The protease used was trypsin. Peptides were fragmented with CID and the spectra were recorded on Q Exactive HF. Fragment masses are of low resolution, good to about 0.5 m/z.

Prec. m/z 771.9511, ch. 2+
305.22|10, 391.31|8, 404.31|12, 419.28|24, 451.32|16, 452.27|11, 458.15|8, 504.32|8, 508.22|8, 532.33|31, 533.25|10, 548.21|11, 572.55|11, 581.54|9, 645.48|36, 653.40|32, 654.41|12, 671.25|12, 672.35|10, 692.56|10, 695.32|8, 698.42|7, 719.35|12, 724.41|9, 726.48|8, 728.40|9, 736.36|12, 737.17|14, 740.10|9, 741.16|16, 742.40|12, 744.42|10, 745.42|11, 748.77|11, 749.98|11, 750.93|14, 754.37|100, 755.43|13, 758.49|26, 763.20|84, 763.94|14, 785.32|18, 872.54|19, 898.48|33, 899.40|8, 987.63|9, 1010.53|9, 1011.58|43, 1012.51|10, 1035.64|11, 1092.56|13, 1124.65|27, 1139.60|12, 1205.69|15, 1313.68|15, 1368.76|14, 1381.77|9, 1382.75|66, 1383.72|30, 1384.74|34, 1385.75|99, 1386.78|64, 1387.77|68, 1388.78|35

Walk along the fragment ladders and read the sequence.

In neutral form, the 2+ precursor at m/z 771.9511 has a mass of 1541.888 Da.

y-ion ladder, read starting at the C-terminus, from H2O plus a proton (19.018):
y 451.32: +432.30 = tentatively K(+304.21)
y 508.22: +56.90 = G
y 671.25: +163.03 = Y
y 785.32: +114.07 = N
y 898.48: +113.16 = L/I
y 1011.58: +113.10 = L/I
y 1124.65: +113.07 = L/I
Interval from the last y ion to the full peptide (MH+): 418.24 = N with the terminal +304.21

From the N-terminus, the b series, with one proton (1.007) as its origin:
b1 419.28: +418.27 = N with the terminal +304.21
b2 532.33: +113.05 = L/I
b3 645.48: +113.15 = L/I
b4 758.49: +113.01 = L/I
b5 872.54: +114.05 = N
b6 1035.64: +163.10 = Y
b7 1092.56: +56.92 = G
b8 1205.69: +113.13 = L/I
b9 1368.76: +163.07 = Y
Mass difference, last b ion to MH+ minus H2O: 156.12 = R

The spectrum is assigned to [TMTpro]-NLLLNYGLYR, calculated mass 1541.889 Da. The masses do not tell L from I, so that choice is not read from the ladders.

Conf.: 99%
Annotated peaks: 391.31 a1, 419.28 b1, 451.32 y3, 504.32 a2, 508.22 y4, 532.33 b2, 533.25 b2 isotope, 645.48 b3, 671.25 y5, 758.49 b4, 763.20 parent-H2O 2+, 785.32 y6, 872.54 b5, 898.48 y7, 899.40 y7 isotope, 1011.58 y8, 1012.51 y8 isotope, 1035.64 b6, 1092.56 b7, 1124.65 y9, 1205.69 b8, 1368.76 b9